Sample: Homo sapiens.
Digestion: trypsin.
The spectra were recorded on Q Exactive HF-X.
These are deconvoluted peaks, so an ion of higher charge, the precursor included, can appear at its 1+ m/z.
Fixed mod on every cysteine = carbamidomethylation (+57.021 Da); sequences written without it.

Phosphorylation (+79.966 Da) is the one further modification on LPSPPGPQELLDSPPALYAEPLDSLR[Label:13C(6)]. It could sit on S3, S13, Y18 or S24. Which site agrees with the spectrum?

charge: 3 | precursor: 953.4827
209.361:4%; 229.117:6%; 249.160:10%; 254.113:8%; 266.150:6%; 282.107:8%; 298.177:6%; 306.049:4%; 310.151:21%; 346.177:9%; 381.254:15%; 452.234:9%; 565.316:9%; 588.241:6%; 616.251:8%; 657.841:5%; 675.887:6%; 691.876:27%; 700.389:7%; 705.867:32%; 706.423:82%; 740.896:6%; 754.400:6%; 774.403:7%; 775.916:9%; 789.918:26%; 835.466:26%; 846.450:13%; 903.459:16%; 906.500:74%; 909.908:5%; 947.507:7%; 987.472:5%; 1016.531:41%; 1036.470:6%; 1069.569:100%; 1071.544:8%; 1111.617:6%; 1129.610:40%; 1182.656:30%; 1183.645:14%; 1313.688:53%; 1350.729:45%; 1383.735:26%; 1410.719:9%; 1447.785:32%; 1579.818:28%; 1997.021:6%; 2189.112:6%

LPSPPGPQELLDS[Phospho]PPALYAEPLDSLR[Label:13C(6)], modified at S13. Supporting ion data: y9 at 1069.569, y12 at 1350.729 and y13 at 1447.785. Fit: S13, not Y18. On the basis of b9 at 903.459, b10 at 1016.531 and b11 at 1129.610, the site that fits is S13, not S3. The evidence from y6 at 706.423, y8 at 906.500 and y9 at 1069.569 fits S13 and not S24.

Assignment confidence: almost certain
Fragment annotation:
y3: 381.254
y6: 706.423
y7: 835.466
y8: 906.500
y9: 1069.569
y10: 1182.656
y12: 1350.729
y13: 1447.785
b3: 298.177
b8: 774.403
b9: 903.459
b10: 1016.531
b11: 1129.610
b11-H2O: 1111.617
b13-H3PO4: 1313.688
b14-H3PO4: 1410.719
int LD: 229.117
int PPA: 266.150